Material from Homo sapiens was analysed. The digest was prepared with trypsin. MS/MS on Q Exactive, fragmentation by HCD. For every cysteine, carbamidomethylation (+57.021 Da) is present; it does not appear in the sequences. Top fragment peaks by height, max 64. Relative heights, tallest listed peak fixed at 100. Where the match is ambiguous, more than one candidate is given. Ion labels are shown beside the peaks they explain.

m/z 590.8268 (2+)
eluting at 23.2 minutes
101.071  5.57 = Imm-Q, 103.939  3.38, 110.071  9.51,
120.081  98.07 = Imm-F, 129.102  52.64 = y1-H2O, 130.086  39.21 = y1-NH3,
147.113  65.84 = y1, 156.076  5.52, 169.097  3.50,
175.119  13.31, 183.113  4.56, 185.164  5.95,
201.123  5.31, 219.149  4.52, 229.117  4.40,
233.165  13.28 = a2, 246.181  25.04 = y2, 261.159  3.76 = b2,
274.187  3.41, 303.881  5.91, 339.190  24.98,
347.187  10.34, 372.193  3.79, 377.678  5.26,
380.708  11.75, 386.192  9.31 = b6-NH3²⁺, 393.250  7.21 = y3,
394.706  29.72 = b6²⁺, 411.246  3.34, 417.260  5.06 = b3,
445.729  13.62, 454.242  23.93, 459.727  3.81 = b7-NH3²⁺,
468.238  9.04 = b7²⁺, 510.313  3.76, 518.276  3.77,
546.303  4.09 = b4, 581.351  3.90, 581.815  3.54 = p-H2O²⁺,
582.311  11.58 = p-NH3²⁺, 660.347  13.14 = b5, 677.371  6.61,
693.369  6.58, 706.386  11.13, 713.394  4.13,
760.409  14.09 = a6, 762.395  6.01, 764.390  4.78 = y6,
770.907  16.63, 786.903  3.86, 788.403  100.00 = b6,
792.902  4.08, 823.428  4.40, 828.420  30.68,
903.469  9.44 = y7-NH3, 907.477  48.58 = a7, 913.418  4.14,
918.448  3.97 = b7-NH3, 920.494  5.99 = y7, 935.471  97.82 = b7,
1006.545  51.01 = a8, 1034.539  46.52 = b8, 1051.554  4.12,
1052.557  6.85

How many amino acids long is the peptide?
Number of residues: 9.

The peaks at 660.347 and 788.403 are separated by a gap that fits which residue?
Here the gap is 128.056, a match for glutamine (Q) with its residue mass of 128.059.

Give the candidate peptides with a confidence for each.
{"FIRENQFVK": 0.99}

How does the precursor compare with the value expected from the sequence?
The calculated m/z equals 590.8273; accordingly, the error equals -0.8 ppm.

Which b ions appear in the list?
b2, b3, b4, b5, b6, b7 and b8.

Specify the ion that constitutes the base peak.
For m/z 788.403, the assignment is b6: the first 6 residues (FIRENQ), charge 1+.